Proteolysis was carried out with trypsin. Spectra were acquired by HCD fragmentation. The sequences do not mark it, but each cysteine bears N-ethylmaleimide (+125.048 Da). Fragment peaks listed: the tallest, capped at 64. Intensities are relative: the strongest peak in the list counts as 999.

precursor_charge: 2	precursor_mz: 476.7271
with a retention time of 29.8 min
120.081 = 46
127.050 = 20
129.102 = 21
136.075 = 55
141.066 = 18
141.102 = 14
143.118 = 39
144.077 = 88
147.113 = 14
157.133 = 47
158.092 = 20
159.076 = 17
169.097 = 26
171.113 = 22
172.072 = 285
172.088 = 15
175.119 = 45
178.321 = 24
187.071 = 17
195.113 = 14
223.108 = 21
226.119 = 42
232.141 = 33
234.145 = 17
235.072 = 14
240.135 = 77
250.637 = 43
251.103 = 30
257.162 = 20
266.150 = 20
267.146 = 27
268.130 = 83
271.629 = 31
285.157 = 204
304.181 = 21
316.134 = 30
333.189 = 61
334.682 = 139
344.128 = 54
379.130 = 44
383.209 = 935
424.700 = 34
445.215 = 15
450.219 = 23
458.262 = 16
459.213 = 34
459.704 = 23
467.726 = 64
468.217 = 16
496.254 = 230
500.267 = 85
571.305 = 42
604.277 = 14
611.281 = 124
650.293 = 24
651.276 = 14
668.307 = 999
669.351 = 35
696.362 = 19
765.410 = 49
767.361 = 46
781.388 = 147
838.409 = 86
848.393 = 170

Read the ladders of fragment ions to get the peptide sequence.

A precursor at m/z 476.7271 with charge 2+ means a neutral mass of 951.440 Da.

y-ion ladder, read starting at the C-terminus, from H2O plus a proton (19.018):
y1 175.119: +156.101 = R
y2 232.141: +57.022 = G
y3 333.189: +101.048 = T
y4 496.254: +163.065 = Y
y5 611.281: +115.027 = D
y6 668.307: +57.026 = G
y7 781.388: +113.081 = L/I
y8 838.409: +57.021 = G
From the last y ion to the whole peptide (MH+): 114.04 = N

From the N-terminus, the b series, with one proton (1.007) as its origin:
b2 172.072: +171.065 = a gap (could be G + N, in either order)
b3 285.157: +113.085 = L/I

The peptide comes out as NGLGDYTGR, calculated mass 951.441 Da. The masses do not tell L from I, so that choice is not read from the ladders.

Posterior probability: 0.99
Annotated peaks:
* 136.075 = imm Y
* 141.066 = int(TG-H2O)
* 143.118 = int(GL-CO)
* 144.077 = a2
* 158.092 = y1-NH3
* 159.076 = int(TG)
* 171.113 = int(GL)
* 172.072 = b2
* 175.119 = y1
* 232.141 = y2
* 257.162 = a3
* 267.146 = b3-H2O
* 268.130 = b3-NH3
* 285.157 = b3
* 333.189 = y3
* 467.726 = precursor-H2O++
* 468.217 = precursor-NH3++
* 496.254 = y4
* 611.281 = y5
* 650.293 = y6-H2O
* 651.276 = y6-NH3
* 668.307 = y6
* 781.388 = y7
* 838.409 = y8